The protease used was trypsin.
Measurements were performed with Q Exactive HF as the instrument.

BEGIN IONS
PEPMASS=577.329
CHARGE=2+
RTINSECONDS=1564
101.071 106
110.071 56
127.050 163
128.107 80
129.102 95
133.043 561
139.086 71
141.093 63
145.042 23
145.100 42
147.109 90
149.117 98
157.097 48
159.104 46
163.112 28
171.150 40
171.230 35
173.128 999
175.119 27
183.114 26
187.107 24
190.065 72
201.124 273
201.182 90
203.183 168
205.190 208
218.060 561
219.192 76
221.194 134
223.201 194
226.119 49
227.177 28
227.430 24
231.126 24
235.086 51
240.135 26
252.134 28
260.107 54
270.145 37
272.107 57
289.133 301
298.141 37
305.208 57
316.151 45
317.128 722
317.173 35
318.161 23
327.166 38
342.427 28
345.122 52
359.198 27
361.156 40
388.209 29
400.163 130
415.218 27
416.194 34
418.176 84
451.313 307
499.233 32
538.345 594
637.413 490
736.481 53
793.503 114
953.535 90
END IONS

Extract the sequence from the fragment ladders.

Since the precursor at m/z 577.329 has charge 2+, its neutral mass is 1152.643 Da.

From a start of water plus a proton (19.018), the y ions read from the C-terminal end:
y1 451.313: +432.295 = K(+304.21)
y2 538.345: +87.032 = S
y3 637.413: +99.068 = V
y4 736.481: +99.068 = V
y5 793.503: +57.022 = G
y6 953.535: +160.032 = C(+57.02)
MH+ - last y ion: 200.12 = a mass that would fit L/I + S, or T + V

b series from the N-terminal end, starting value H+ (1.007):
b2 201.124: +200.117 = a mass that would fit L/I + S, or T + V
b3 361.156: +160.032 = C(+57.02)
b4 418.176: +57.020 = G

Together the steps give [gap 200.117]C[Carbamidomethyl]GVVSK[iTRAQ8plex], with each open stretch written as its mass.

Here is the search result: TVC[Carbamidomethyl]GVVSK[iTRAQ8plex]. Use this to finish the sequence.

- TV: calculated 200.116, observed 200.117
Total: 1152.648 Da calculated, 1152.643 Da from the precursor.

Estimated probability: 0.99
Ion assignments: [(133.043, "C(cam) immonium"), (173.128, "a2"), (183.114, "b2-H2O"), (201.124, "b2"), (317.128, "VC[Carbamidomethyl]G internal"), (361.156, "b3"), (400.163, "b4-H2O"), (416.194, "VC[Carbamidomethyl]GV internal"), (418.176, "b4"), (451.313, "y1"), (499.233, "b5-H2O"), (538.345, "y2"), (637.413, "y3"), (736.481, "y4"), (793.503, "y5"), (953.535, "y6")]